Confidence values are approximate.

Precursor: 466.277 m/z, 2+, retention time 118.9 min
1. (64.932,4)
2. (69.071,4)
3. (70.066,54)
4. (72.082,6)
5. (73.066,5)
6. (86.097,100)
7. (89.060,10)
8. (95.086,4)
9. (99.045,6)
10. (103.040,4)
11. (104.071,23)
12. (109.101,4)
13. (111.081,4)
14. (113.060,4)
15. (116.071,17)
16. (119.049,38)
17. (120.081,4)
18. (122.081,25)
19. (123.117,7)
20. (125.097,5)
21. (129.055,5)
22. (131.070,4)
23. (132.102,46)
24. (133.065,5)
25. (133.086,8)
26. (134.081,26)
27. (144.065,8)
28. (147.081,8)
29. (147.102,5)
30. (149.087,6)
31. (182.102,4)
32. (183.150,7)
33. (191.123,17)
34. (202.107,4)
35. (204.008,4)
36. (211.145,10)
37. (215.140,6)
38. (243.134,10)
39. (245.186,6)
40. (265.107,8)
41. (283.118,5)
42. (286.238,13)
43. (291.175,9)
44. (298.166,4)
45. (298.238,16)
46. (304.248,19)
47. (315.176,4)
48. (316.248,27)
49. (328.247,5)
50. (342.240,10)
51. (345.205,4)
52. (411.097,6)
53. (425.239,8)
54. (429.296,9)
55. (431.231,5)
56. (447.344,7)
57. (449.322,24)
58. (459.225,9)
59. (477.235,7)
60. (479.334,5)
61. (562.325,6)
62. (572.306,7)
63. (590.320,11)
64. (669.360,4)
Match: IEFSLPLI
Chance of being right: 98%
PTMs: none
Molecular formula: C46H74N8O12
Intensity explained: 37%
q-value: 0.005
Protein match: Protein downstream neighbor of Son (DONSON, Q9NYP3)
Taxon: Homo sapiens
Order taken from the database: I1-E2, F3-S4
Annotated peaks: 70.066 = immonium P, 86.097 = immonium L/I, 120.081 = immonium F, 132.102 = y1, 215.140 = a2, 243.134 = b2, 245.186 = y2, 342.240 = y3, 459.225 = b4-H2O, 477.235 = b4, 562.325 = a5, 572.306 = b5-H2O, 590.320 = b5, 669.360 = b6-H2O

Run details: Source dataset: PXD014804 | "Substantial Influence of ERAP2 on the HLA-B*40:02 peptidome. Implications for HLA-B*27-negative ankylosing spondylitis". organism=Homo sapiens. Experimental condition: strain: HMy2.C1R transfected with HLA-B*40:02; material: B lymphoblastoid cells; extract: HLA class I-bound peptides (W6/32 immunoaffinity, acid elution). Protease digestion: not performed. Acquisition details: instrument Q Exactive, fragmentation HCD.